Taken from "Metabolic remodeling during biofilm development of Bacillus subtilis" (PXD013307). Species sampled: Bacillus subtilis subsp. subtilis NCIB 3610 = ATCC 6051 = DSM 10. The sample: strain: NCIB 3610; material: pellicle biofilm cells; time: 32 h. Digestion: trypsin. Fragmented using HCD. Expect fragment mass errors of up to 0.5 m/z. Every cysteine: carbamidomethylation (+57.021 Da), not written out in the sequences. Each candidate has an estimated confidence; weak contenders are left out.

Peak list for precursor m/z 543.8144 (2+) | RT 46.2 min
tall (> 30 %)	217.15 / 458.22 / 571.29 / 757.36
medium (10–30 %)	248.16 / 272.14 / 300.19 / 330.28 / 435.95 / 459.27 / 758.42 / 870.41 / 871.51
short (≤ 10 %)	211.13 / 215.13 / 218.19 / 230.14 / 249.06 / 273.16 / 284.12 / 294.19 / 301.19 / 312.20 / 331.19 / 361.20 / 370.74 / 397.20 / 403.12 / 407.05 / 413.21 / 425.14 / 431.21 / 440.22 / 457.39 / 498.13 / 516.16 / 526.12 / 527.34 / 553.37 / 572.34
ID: SEIWIPITK, 99%
Modifications: none | Intensity explained: 81% | Cleavages seen: 6 of 8 | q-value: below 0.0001 | From protein: Uncharacterized HTH-type transcriptional regulator YdeE (ydeE, P96662) | Protein positions: 281-289 | Measured neutral mass: 1085.614 Da | Order not shown by the fragments: S1-E2, T8-K9
Fragment assignments: {"y2": 248.16, "y3": 361.20, "y4": 458.22, "y5": 571.29, "y6": 757.36, "y7": 870.41, "y7(2+)": 435.95, "b2": 217.15, "b3": 330.28, "b4": 516.16, "y4-H2O": 440.22, "y5-H2O": 553.37, "b3-H2O": 312.20, "b4-H2O": 498.13, "y4 isotope": 459.27, "y5 isotope": 572.34, "y6 isotope": 758.42, "y7 isotope": 871.51}